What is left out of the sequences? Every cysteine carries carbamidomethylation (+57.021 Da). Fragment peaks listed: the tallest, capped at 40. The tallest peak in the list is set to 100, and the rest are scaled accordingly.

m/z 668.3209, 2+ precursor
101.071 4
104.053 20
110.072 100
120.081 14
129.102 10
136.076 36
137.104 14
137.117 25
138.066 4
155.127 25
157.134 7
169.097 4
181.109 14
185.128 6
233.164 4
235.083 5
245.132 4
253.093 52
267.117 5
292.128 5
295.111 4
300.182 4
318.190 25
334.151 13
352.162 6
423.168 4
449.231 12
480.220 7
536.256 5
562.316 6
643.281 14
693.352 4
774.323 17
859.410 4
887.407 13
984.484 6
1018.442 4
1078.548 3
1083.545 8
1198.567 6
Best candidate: HDVGAYMLMYK(+8) 0.99
Mods: a heavy SILAC label on K11 | Calculated monoisotopic mass: 1334.6243 Da | Precursor mass error: +2.2 ppm | Share of listed intensity explained: 83% | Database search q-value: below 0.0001 | Measured neutral mass: 1334.627 Da
Annotated peaks:
155.127,y1
318.190,y2
449.231,y3
562.316,y4
693.352,y5
984.484,y8
1083.545,y9
1198.567,y10
253.093,b2
352.162,b3
480.220,b5
643.281,b6
774.323,b7
887.407,b8
1018.442,b9
137.117,y1-18
300.182,y2-18
235.083,b2-18
334.151,b3-18
859.410,a8
245.132,ML internal
267.117,YM-28 internal
292.128,GAY internal
295.111,YM internal
423.168,GAYM internal
104.053,Imm-M
110.072,Imm-H
136.076,Imm-Y

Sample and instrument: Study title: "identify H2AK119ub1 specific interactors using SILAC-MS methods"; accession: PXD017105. The specimen is from Homo sapiens. The sample: strain: HEK293T; material: nuclear extract pull-down; extract: mononucleosome pull-down, in-gel digest; bait: H2AK119ub1 mononucleosome and unmodified H2A mononucleosome mixed. Proteolysis was carried out with trypsin. Instrument used: Q Exactive. Fragmentation used: HCD.